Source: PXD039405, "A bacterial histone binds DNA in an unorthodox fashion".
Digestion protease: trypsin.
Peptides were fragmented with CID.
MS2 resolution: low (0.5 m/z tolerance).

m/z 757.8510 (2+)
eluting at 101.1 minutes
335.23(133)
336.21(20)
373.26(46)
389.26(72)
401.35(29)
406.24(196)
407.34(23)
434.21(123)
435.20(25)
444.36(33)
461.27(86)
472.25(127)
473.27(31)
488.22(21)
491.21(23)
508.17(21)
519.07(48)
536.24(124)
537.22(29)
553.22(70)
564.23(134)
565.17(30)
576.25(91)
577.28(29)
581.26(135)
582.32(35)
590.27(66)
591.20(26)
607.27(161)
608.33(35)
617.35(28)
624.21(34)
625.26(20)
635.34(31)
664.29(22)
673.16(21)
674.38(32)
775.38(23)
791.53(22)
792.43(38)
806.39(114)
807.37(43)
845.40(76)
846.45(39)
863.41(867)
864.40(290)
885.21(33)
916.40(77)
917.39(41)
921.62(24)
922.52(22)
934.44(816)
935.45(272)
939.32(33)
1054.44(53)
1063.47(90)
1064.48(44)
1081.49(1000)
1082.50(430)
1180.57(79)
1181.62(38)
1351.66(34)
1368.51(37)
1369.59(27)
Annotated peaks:
461.27 → y3 +WQK
576.25 → y4 +D
806.39 → y6 +TE
863.41 → y7 +G
934.44 → y8 +A
1081.49 → y9 +F
1180.57 → y10 +V
335.23 → b3 +YGN
434.21 → b4 +V
581.26 → b5 +F
939.32 → b9
1054.44 → b10 +D
1368.51 → b12 +WQ
845.40 → y7-H2O
916.40 → y8-H2O
1063.47 → y9-H2O
564.23 → b5-NH3
635.34 → b6-NH3
792.43 → b8-H2O
406.24 → a4
553.22 → a5
435.20 → b4+i
565.17 → b5-NH3+i
577.28 → y4+i
582.32 → b5+i
807.37 → y6+i
864.40 → y7+i
935.45 → y8+i
1082.50 → y9+i
1181.62 → y10+i
1369.59 → b12+i
Peptide: YGNVFAGTEDWQK (confidence 0.99)
Modifications: none | Molecular formula: C69H95N17O22 | Precursor error: +2.4 ppm | Share of listed intensity explained: 80% | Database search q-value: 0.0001 | From protein: Aconitate hydratase (B9G79_03475, A0A1Z3N5E4) | Residues: 614-626 | Precursor neutral mass: 1513.687 Da